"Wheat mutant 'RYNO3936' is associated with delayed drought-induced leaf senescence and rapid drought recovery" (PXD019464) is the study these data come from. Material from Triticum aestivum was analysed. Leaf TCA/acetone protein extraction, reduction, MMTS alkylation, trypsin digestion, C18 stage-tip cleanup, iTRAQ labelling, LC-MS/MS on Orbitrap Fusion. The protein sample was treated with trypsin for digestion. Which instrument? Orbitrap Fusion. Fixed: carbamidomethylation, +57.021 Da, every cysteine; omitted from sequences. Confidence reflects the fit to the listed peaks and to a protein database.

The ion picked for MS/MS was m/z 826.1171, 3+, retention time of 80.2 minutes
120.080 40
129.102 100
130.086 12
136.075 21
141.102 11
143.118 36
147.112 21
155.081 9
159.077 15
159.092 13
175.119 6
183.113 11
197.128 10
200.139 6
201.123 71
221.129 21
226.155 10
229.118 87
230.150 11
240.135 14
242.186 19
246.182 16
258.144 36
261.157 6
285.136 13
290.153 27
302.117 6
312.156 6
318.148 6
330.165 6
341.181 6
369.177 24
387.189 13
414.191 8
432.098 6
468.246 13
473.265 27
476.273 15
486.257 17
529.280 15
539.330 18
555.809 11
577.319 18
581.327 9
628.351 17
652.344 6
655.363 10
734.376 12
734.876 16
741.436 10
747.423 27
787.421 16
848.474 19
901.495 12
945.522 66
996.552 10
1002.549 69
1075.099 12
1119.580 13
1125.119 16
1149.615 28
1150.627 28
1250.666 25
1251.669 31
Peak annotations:
147.112: y1 +K
246.182: y2 +V
476.273: y4 +TE
577.319: y5 +T
747.423: y7 +GL
848.474: y8 +T
945.522: y9 +P
473.265: y9++
1002.549: y10 +G
1149.615: y11 +F
1250.666: y12 +T
229.118: b2 +VE
330.165: b3 +T
387.189: b4 +G
486.257: b5 +V
129.102: y1-H2O
130.086: y1-NH3
312.156: b3-H2O
369.177: b4-H2O
468.246: b5-H2O
581.327: b6-H2O
655.363: b13-H2O++
201.123: a2
155.081: int PG
159.077: int TG
226.155: int KP
240.135: int TGV-H2O
242.186: int IK
258.144: int TGV
302.117: int PGM[Oxidation]
120.080: imm(F)
1150.627: y11 M+1
1251.669: y12 M+1
Proposed sequence: VETGVIKPGM[Oxidation]VVTFGPTGLTTEVK 95%
Formula: C111H186N26O35S
Measured neutral mass: 2475.329 Da
Residues the ladder does not order: V1-E2, I6-V12, G18-L19, T21-E22